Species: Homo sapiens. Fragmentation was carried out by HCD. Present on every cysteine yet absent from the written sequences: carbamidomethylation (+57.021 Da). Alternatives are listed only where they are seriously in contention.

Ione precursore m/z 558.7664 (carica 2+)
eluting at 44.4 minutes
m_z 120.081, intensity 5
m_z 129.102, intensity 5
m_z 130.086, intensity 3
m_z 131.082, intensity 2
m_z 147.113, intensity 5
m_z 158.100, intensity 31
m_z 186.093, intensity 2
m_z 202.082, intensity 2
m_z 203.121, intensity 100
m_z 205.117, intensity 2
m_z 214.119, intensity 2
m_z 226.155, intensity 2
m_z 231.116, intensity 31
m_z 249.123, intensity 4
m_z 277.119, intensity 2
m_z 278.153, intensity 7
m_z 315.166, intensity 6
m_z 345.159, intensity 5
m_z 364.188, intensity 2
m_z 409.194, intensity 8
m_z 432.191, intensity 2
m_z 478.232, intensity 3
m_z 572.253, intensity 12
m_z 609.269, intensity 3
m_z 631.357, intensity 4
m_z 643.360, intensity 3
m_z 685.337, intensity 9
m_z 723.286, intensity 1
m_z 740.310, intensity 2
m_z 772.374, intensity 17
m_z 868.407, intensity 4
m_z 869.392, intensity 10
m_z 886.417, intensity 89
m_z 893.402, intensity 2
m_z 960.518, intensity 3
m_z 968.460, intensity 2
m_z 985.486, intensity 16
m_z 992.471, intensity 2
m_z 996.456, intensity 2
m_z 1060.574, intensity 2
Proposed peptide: MVNSLYMMK
Certainty: almost certain
Modified residues: none
Chemical formula: C48H81N11O13S3
Intensity explained: 83%
Cleavages seen: 8 of 8
From protein: Conserved oligomeric Golgi complex subunit 6 (COG6, Q9Y2V7)
Observed mass: 1115.518 Da
Explained peaks: a(2) at 203.121, y(7) at 886.417, b(2) at 231.116, y(6) at 772.374, y(8) at 985.486, y(4) at 572.253, y(7)-NH3 at 869.392, y(5) at 685.337, y(3) at 409.194, y(2) at 278.153, internal NSL at 315.166, y(1)-H2O at 129.102, y(1) at 147.113, b(3) at 345.159, y(7)-H2O at 868.407, internal NSLY at 478.232, y(1)-NH3 at 130.086, internal NS at 202.082, y(8)-NH3 at 968.460, b(4) at 432.191, internal VN at 214.119, internal SLY at 364.188